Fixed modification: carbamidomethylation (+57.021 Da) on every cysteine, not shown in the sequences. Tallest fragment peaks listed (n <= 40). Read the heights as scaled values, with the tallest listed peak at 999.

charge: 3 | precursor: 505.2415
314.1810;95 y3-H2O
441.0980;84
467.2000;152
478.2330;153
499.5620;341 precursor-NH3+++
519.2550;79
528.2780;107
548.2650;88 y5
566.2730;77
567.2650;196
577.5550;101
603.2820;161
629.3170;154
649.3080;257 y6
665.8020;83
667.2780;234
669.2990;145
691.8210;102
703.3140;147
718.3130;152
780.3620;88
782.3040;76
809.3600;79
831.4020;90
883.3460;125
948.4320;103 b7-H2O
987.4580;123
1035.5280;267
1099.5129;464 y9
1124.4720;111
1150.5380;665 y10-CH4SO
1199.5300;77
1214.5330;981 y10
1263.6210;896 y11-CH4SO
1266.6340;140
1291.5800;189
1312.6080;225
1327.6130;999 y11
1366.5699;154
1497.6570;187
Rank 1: WIDM(ox)RFTDTQGK (90%)
PTMs: oxidation on M4
Monoisotopic mass: 1512.7031 Da
Precursor error: -0.3 ppm
Matched intensity: 55%
Neutral mass: 1512.703 Da

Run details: Proteins were cut into peptides with trypsin. MS instrument: timsTOF Pro.